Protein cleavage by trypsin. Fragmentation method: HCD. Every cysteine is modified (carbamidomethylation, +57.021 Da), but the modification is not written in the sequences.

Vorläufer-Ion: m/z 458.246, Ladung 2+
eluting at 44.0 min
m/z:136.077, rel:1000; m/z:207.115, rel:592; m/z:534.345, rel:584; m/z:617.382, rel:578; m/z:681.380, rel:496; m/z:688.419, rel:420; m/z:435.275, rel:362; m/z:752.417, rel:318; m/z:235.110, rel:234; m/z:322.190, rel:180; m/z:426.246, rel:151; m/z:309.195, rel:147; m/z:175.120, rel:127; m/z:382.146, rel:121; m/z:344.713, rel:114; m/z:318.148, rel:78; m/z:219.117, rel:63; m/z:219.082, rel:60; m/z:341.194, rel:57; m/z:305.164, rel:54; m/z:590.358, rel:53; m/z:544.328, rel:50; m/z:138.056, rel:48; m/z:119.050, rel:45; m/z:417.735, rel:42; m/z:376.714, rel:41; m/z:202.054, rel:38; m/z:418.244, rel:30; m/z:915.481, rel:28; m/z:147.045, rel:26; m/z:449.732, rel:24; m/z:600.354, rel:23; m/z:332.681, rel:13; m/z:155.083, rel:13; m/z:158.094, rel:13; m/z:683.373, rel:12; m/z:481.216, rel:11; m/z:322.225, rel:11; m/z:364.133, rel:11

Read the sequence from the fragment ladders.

The neutral mass calculated from the precursor m/z 458.246 and charge 2+ is 914.477 Da.

The y-ion series, read from the C-terminus, with a start of 19.018 (water plus a proton):
y1 175.120: +156.102 = R
y2 322.190: +147.070 = F
y3 435.275: +113.085 = L/I
y4 534.345: +99.070 = V
y5 681.380: +147.035 = M(+15.99)
y6 752.417: +71.037 = A
How far from the last y ion to MH+? 163.07 = Y

b series, N-terminal residue first, counted from a proton (1.007):
b2 235.110: +234.103 = a gap that may be A + Y, or F + S, or H + P (this step gives no order)
b3 382.146: +147.036 = M(+15.99)
b4 481.216: +99.070 = V
Last b ion to whole peptide (MH+, less water): 416.26 = an unassigned stretch

The match is the peptide YAM(ox)VLFR. Its calculated mass is 914.468 Da. The masses do not tell L from I, so that choice is not read from the ladders.

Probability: 99%
Annotated peaks: 136.08 is immonium Y | 158.09 is y(1)-NH3 | 175.12 is y(1) | 207.12 is a(2) | 219.08 is internal AM(ox) | 235.11 is b(2) | 305.16 is y(2)-NH3 | 309.20 is y(5)-CH4SO(2+) | 318.15 is b(3)-CH4SO | 322.19 is y(2) | 332.68 is y(5)-NH3(2+) | 341.19 is y(5)(2+) | 344.71 is y(6)-CH4SO(2+) | 364.13 is b(3)-H2O | 376.71 is y(6)(2+) | 382.15 is b(3) | 418.24 is y(3)-NH3 | 426.25 is parent-CH4SO(2+) | 435.28 is y(3) | 449.73 is parent-NH3(2+) | 481.22 is b(4) | 534.35 is y(4) | 617.38 is y(5)-CH4SO | 681.38 is y(5) | 688.42 is y(6)-CH4SO | 752.42 is y(6) | 915.48 is parent